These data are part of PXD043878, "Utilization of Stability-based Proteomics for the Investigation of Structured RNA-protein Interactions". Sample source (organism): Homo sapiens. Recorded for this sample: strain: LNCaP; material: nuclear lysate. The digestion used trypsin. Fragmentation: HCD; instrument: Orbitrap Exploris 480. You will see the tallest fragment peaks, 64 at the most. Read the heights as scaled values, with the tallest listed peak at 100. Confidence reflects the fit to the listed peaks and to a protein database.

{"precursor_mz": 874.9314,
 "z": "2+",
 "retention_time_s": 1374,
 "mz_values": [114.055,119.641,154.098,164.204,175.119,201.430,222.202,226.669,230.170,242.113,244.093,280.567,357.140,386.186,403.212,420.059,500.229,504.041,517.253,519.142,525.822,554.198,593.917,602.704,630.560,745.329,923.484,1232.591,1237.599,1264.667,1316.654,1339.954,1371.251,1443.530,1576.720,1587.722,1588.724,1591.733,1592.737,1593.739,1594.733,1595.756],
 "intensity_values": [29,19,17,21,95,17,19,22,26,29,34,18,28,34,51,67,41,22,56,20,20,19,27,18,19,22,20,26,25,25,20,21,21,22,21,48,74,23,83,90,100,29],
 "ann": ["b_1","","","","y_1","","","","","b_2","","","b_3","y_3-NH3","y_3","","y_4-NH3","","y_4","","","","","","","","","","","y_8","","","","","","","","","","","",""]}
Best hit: [Acetyl]-AQDQGEK[TMTpro]ENPMR [99%]
Modifications: acetylation on the N-terminus and a TMTpro tag on K7 | Intensity explained: 27% | Organism: Homo sapiens | Order taken from the database: G5-E8, P10-M11